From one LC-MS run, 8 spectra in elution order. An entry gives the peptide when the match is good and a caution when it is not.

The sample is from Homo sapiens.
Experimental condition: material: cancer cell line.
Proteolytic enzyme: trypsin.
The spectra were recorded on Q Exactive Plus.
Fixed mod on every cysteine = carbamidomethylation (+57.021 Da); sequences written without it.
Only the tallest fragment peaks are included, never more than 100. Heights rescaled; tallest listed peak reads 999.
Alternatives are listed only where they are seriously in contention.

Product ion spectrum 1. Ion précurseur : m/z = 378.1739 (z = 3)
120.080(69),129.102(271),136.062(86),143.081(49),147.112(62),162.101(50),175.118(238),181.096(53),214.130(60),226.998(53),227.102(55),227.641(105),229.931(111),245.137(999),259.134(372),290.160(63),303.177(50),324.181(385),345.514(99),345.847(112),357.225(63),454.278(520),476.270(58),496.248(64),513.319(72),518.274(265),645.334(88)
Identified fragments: no assignments
Leading candidate: no peptide assigned

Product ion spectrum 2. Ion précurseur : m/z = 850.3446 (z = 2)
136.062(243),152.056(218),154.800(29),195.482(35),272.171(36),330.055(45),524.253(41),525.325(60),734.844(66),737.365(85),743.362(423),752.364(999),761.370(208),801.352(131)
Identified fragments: 272.171 = y2+, 524.253 = b5+, 525.325 = y4+, 801.352 = p-H3PO4++
Leading candidate: LSGEHS[Phospho]ESST[Phospho]PRPR
Conf.: 10%
Alternative assignments: LSGEHSESS[Phospho]T[Phospho]PRPR 10%; LSGEHSES[Phospho]ST[Phospho]PRPR 10%; LS[Phospho]GEHSESST[Phospho]PRPR 5%; another sequence or form 65%
These differ only in where the modification sits.

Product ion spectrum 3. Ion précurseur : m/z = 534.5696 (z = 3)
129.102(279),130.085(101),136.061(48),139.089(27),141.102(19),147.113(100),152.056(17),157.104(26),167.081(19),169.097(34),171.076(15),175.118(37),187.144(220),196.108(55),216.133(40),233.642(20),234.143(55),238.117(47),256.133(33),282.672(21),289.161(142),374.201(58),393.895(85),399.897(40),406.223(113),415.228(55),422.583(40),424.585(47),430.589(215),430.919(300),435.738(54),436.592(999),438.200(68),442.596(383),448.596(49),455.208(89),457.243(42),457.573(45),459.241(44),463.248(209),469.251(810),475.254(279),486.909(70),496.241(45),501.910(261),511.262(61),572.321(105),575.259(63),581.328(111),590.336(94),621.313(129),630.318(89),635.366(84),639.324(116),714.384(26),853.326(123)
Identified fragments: no assignments
Leading candidate: no confident match

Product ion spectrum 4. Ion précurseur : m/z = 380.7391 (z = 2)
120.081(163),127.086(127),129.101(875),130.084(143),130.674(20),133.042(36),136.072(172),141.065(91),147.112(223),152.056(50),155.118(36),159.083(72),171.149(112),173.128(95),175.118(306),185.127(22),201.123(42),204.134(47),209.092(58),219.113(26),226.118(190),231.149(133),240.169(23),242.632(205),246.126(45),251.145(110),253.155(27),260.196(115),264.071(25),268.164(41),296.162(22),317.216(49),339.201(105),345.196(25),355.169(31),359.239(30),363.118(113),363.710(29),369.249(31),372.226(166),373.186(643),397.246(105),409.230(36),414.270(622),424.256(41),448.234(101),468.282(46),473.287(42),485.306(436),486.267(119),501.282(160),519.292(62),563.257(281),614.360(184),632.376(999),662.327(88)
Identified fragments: no assignments
Leading candidate: no reliable match

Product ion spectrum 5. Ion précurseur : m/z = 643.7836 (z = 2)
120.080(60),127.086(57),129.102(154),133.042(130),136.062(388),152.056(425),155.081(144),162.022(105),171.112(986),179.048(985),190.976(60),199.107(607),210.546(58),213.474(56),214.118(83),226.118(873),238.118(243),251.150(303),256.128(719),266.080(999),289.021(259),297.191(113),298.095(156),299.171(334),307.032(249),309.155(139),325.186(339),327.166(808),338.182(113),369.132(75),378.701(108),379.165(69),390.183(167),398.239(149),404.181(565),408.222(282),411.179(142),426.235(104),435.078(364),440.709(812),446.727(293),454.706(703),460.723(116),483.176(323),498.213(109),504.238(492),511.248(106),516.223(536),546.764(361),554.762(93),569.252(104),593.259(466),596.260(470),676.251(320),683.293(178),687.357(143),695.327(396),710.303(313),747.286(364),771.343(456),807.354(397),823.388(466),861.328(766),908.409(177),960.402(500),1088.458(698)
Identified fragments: no assignments
Leading candidate: no peptide assigned

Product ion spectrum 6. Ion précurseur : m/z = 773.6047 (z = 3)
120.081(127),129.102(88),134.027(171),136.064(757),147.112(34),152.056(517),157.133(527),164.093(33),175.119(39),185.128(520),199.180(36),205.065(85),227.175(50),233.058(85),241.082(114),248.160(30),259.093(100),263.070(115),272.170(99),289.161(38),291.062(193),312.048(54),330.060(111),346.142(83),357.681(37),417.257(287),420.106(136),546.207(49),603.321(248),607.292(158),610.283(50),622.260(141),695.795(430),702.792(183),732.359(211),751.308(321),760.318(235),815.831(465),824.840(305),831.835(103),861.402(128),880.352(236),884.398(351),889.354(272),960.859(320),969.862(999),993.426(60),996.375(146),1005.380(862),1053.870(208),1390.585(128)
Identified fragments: no assignments
Leading candidate: none found

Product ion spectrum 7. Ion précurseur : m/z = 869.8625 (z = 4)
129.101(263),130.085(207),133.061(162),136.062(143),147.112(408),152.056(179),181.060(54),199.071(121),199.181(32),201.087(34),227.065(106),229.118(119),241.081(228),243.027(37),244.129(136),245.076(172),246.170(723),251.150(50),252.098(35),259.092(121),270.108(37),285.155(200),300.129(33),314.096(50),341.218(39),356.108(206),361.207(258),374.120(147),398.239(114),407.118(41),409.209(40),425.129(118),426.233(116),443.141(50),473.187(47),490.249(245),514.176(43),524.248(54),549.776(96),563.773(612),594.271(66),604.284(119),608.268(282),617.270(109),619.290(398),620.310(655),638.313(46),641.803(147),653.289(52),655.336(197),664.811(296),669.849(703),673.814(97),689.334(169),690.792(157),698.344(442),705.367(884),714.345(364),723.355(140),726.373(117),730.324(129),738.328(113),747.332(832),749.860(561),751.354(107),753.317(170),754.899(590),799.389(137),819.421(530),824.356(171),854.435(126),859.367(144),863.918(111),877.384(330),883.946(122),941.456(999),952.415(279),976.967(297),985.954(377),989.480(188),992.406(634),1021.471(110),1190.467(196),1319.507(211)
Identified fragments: no assignments
Leading candidate: unidentified

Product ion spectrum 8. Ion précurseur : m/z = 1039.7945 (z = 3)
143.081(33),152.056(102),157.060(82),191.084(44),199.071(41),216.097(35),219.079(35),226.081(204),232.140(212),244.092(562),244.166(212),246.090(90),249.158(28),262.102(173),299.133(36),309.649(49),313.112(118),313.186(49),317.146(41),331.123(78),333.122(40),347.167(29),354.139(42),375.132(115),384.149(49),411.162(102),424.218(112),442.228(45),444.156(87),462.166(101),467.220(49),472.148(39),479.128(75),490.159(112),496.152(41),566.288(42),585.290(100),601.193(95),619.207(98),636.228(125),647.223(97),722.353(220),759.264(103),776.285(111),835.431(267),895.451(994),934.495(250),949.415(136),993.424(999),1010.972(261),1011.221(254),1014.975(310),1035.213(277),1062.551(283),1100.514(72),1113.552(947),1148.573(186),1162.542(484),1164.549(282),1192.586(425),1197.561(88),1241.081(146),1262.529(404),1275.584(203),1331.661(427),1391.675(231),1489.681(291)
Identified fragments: no assignments
Leading candidate: no peptide assigned